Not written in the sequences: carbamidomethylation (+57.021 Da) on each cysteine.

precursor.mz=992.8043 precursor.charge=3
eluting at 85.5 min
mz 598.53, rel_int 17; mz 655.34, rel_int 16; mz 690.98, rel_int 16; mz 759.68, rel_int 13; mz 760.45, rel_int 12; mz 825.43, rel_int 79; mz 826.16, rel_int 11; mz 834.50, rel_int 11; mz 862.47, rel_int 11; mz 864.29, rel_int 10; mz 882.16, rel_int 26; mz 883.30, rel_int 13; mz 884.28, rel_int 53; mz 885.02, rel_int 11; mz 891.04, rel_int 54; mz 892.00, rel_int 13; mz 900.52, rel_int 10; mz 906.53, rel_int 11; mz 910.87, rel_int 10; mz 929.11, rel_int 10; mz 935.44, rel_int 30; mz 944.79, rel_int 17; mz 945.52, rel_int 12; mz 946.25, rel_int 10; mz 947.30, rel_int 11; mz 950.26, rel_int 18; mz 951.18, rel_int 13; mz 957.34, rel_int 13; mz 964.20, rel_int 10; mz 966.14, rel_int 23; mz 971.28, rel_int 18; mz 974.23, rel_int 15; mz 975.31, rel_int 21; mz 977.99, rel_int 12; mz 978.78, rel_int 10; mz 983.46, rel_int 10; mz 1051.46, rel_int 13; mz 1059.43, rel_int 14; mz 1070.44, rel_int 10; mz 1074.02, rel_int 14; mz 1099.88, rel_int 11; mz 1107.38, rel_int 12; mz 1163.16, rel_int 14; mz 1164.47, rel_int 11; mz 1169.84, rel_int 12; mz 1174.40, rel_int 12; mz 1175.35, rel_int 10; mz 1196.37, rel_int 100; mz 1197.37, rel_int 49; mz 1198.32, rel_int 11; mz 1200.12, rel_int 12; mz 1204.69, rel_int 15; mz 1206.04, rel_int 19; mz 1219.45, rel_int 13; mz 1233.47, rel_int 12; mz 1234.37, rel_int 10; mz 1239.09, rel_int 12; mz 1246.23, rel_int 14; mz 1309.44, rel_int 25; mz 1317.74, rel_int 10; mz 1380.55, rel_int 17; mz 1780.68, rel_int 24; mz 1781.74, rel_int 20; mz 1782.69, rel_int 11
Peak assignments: 884.28 (y7), 1196.37 (y10 +PSQ), 1309.44 (y11 +L), 655.34 (y11++), 929.11 (y16++), 1099.88 (y20++), 1164.47 (y21++ +Q), 1380.55 (b13), 690.98 (b13++), 834.50 (b16++ +SSI), 891.04 (b17++ +L), 825.43 (b16-H2O++), 1197.37 (y10 M+1)
First choice: VTATYNQSPASFLSSILPSQPDYCN[Deamidated]SK - 75%; or VTATYNQSPASFLSSILPSQ[Deamidated]PDYCNSK - 5%

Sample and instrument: Proteins were subjected to digestion with trypsin. Fragmentation: CID. Fragments were measured at unit resolution, so match them within 0.5 m/z.